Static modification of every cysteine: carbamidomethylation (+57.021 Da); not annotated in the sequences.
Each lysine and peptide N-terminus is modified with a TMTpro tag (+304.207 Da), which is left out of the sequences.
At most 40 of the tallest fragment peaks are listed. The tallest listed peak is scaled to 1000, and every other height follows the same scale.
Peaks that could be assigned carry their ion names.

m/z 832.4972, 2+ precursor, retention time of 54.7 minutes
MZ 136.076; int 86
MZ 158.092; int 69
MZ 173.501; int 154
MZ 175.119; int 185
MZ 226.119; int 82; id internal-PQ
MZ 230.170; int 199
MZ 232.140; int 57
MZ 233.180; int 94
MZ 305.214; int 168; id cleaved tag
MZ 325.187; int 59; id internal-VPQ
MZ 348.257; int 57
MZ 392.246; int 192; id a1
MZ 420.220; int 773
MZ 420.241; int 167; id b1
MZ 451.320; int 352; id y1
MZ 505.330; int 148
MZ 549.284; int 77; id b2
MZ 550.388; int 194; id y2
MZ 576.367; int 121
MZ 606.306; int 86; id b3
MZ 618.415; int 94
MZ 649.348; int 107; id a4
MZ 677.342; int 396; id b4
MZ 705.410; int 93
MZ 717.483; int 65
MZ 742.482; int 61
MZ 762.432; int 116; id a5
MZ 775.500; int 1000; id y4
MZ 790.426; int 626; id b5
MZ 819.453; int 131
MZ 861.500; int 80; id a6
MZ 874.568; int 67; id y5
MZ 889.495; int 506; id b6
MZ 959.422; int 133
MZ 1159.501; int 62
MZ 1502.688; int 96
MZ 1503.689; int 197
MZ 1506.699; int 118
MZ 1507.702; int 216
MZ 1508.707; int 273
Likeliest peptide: DEGALVPQVK
Probability: 0.99
Could also be: n/a
Modified residues: only the fixed ones; Monoisotopic mass: 1662.9802 Da; Precursor mass error: -0.2 ppm; Intensity explained: 55%; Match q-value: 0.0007; Source protein: A-kinase anchor protein 1, mitochondrial (Akap1, O88884); Taxon: Rattus norvegicus; Residues whose order the peaks leave open: P7-Q8
Probable co-eluting peptide: SLAENYFDSTGR, charge 2, m/z 832.41; its peaks: 175.12 (y1) | 232.14 (y2) | 420.22 (y4) | 505.33 (b2) | 576.37 (b3) | 705.41 (b4) | 819.45 (b5) | 959.42 (y8) | 1159.50 (y10)

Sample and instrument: Sample source (organism): Rattus norvegicus. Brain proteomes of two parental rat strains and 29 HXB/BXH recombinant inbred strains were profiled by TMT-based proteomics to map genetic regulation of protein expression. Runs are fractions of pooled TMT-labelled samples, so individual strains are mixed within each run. Proteolytic enzyme: trypsin. These are HCD spectra acquired on Orbitrap Fusion.